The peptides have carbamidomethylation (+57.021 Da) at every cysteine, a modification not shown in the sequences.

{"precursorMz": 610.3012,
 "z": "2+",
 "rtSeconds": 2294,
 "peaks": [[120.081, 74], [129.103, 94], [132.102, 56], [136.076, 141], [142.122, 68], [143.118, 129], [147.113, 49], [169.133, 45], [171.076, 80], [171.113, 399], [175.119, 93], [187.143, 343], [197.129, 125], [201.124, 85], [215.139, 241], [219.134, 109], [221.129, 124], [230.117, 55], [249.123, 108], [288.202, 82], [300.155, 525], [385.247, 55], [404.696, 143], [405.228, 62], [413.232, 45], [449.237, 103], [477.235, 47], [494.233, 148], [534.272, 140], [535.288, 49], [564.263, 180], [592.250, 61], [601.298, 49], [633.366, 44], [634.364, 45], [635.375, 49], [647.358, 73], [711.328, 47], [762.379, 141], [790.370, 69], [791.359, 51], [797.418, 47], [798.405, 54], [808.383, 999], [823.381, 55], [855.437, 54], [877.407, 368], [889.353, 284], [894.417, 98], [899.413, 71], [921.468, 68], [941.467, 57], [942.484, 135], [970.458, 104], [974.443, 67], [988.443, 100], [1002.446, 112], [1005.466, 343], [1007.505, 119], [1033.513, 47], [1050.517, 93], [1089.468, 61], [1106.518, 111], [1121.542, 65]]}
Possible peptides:
1) LTQDDLEMVR (prob. 0.99)
Mods: none
Formula: C50H86N14O19S
Calculated monoisotopic mass: 1218.5914 Da
Intensity explained: 29%
Bonds covered: 8 of 9
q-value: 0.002
From protein: Titin (Ttn, A0A8I5ZUN3)
Measured neutral mass: 1218.588 Da
Order taken from the database: M8-V9
Peaks accounted for:
175.119	y1+
187.143	a2+
197.129	b2-H2O+
215.139	b2+
405.228	y3+
494.233	y8-H2O++
534.272	y4+
601.298	precursor-H2O++
647.358	y5+
762.379	y6+
877.407	y7+
988.443	y8-NH3+
1005.466	y8+
1106.518	y9+

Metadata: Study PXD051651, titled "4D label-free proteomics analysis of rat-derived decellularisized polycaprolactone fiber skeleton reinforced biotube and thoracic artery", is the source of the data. Biological source: Rattus norvegicus. The sample was digested using trypsin. Tandem mass spectra were obtained on Orbitrap Fusion by means of HCD fragmentation.